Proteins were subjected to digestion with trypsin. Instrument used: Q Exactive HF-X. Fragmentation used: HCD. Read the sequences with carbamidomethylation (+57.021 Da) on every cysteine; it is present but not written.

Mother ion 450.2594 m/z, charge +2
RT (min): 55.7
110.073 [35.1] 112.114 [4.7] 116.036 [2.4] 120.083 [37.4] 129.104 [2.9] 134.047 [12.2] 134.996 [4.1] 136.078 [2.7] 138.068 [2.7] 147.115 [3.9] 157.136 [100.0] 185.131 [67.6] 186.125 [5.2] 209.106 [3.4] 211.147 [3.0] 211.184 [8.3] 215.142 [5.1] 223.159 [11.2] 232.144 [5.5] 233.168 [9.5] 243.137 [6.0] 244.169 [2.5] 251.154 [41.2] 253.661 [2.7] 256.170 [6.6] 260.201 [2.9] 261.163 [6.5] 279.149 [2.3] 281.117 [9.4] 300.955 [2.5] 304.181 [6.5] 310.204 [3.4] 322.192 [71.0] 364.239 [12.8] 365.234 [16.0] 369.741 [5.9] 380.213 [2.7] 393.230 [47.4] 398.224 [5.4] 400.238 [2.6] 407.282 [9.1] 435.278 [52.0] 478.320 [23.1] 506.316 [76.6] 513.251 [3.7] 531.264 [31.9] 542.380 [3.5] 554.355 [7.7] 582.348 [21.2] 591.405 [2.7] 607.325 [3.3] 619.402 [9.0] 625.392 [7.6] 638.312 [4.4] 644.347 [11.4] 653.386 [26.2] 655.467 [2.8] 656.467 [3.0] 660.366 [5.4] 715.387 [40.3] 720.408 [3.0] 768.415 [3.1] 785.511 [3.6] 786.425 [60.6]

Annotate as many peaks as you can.
m/z 134.047: y1+ +D
m/z 281.117: y2+ +F
m/z 531.264: y4+ +HL
m/z 644.347: y5+ +L
m/z 715.387: y6+ +A
m/z 786.425: y7+ +A
m/z 185.131: b2+ +IA
m/z 256.170: b3+ +A
m/z 506.316: b5+ +LH
m/z 253.661: b5++
m/z 619.402: b6+ +L
m/z 310.204: b6++
m/z 116.036: y1-H2O+
m/z 513.251: y4-H2O+
m/z 768.415: y7-H2O+
m/z 157.136: a2+
m/z 478.320: a5+
m/z 591.405: a6+
m/z 223.159: internal-LH-CO
m/z 233.168: internal-LF-CO
m/z 251.154: internal-LH
m/z 261.163: internal-LF
m/z 322.192: internal-ALH
m/z 364.239: internal-LHL
m/z 393.230: internal-AALH
m/z 398.224: internal-HLF
m/z 435.278: internal-ALHL
m/z 110.073: immonium H
m/z 120.083: immonium F

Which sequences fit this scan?
IAALHLFD [99%]

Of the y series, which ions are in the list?
y1, y2, y4, y5, y6 and y7.